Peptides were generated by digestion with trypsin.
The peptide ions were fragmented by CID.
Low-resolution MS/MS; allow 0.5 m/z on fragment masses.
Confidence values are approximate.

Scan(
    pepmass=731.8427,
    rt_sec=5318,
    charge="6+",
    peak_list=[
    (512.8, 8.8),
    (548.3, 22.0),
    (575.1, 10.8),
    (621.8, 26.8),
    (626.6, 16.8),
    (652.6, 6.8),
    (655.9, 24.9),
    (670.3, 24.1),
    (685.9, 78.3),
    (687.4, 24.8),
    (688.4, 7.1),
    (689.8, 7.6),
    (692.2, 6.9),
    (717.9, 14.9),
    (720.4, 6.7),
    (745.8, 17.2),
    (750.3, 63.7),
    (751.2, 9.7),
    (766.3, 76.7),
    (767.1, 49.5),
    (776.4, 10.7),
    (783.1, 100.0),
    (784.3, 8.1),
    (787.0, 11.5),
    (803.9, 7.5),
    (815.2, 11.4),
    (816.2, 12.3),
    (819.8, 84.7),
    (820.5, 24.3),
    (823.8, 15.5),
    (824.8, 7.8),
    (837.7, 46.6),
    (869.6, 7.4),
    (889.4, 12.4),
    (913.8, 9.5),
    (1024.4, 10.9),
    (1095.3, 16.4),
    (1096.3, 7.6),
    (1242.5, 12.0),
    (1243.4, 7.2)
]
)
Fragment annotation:
y19(3+): 766.3
y21(3+): 837.7
b8: 1024.4
b8(2+): 512.8
b9: 1095.3
b9(2+): 548.3
b10: 1242.5
b10(2+): 621.8
b11(2+): 687.4
b9 iso1: 1096.3
b10 iso1: 1243.4
Plausible peptides: {"LNEIDFYEAFMEEPM(+15.99)TIPDKPNSEEEIVSFVEEHRR": "45%", "LNEIDFYEAFM(+15.99)EEPMTIPDKPNSEEEIVSFVEEHRR": "10%"}